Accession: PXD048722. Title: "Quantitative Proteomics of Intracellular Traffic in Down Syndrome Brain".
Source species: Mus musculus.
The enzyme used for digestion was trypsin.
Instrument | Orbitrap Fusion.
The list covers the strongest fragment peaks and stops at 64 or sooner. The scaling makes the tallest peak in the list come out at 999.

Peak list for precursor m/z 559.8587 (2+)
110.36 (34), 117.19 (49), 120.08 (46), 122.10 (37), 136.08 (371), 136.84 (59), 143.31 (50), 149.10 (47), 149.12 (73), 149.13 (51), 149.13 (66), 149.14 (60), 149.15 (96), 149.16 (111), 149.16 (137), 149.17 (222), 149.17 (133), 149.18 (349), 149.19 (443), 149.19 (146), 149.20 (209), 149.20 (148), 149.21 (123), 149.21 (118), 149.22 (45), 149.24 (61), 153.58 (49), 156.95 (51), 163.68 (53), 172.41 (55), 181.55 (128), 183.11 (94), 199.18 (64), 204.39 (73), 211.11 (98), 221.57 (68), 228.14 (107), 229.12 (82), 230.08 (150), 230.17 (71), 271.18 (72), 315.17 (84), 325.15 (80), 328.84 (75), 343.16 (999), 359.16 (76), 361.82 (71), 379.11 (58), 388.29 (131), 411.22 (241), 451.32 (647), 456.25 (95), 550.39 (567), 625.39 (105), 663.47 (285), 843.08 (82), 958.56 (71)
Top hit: LNDLLVK(+304.21) - tentative; alternatively INDLLVK(+304.21) - tentative
The sequence fits with Ile and with Leu.
Neutral mass: 1117.703 Da
Fragment matches, taking the likeliest candidate:
mz,ion
211.11,b2-NH3
228.14,b2
315.17,a3
325.15,b3-H2O
343.16,b3
451.32,y1
456.25,b4
550.39,y2
663.47,y3